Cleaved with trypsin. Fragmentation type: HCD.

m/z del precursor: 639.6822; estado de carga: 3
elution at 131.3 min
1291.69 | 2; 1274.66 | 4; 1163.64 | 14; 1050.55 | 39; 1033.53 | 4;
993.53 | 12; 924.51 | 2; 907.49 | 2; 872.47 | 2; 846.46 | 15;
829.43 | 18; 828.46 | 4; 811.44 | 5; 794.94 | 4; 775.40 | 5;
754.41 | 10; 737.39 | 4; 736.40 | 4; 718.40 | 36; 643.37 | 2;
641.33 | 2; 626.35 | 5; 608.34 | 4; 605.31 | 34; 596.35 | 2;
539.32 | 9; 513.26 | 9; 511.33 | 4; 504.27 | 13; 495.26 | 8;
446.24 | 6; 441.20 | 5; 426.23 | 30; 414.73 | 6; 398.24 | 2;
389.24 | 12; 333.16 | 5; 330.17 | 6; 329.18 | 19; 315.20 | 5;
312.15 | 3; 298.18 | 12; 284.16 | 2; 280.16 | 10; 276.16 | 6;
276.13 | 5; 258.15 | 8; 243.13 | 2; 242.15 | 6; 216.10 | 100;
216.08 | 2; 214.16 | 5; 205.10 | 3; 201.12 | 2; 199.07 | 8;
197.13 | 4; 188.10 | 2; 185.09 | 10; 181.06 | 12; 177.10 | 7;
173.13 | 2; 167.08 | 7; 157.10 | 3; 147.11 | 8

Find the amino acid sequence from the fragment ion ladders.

The precursor appears at m/z 639.6822 with charge 3+; its neutral mass is 1916.025 Da.

Stepping through the y ions from the C-terminus, beginning from water plus a proton (19.018):
y1 147.11: +128.09 = K
y2 276.16: +129.05 = E
y3 389.24: +113.08 = L/I
y4 504.27: +115.03 = D
y5 605.31: +101.04 = T
y6 718.40: +113.09 = L/I
y7 846.46: +128.06 = Q
y8 993.53: +147.07 = F
y9 1050.55: +57.02 = G
y10 1163.64: +113.09 = L/I
y11 1291.69: +128.05 = Q
Beyond the last y ion, up to the whole peptide (MH+): 625.34 = a gap of unknown composition

b series, read from the N-terminus, beginning at a proton (1.007):
b2 216.10: +215.09 = a gap consistent with N + T, or Q + S
b3 329.18: +113.08 = L/I
b4 426.23: +97.05 = P
b5 513.26: +87.03 = S
b6 626.35: +113.09 = L/I
b7 754.41: +128.06 = Q
b9 924.51: +170.10 = a gap consistent with A + V, or G + L/I

Putting the steps together: [215.09]LPSLQLGFQLTDLEK. This is not a full sequence. L is written for L/I.

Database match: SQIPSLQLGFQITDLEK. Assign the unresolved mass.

SQ accounts for the 215.09 gap (calc. 215.091).
Calculated mass 1916.025 Da; observed 1916.025 Da.

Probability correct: 0.99
Peak labels: y1+ at 147.11 | internal PS-CO at 157.10 | internal PS-H2O at 167.08 | internal SL-CO at 173.13 | internal GF-CO at 177.10 | internal PS at 185.09 | a2+ at 188.10 | b2-NH3+ at 199.07 | internal SL at 201.12 | internal GF at 205.10 | internal QI-CO at 214.16 | b2+ at 216.10 | internal QI at 242.15 | internal LE at 243.13 | y2-H2O+ at 258.15 | internal FQ at 276.13 | y2+ at 276.16 | internal IPS-H2O at 280.16 | internal IPS at 298.18 | b3-NH3+ at 312.15 | b3+ at 329.18 | internal ITD at 330.17 | internal GFQ at 333.16 | y3+ at 389.24 | a4+ at 398.24 | y7-H2O++ at 414.73 | b4+ at 426.23 | internal QLGF at 446.24 | b5-H2O+ at 495.26 | y4+ at 504.27 | b5+ at 513.26 | internal PSLQL at 539.32 | y5+ at 605.31 | b6-H2O+ at 608.34 | b6+ at 626.35 | y6+ at 718.40 | b7-H2O+ at 736.40 | b7-NH3+ at 737.39 | b7+ at 754.41 | y14++ at 794.94 | y7-NH3+ at 829.43 | y7+ at 846.46 | b9-NH3+ at 907.49 | b9+ at 924.51 | y8+ at 993.53 | y9-NH3+ at 1033.53 | y9+ at 1050.55 | y10+ at 1163.64 | y11-NH3+ at 1274.66 | y11+ at 1291.69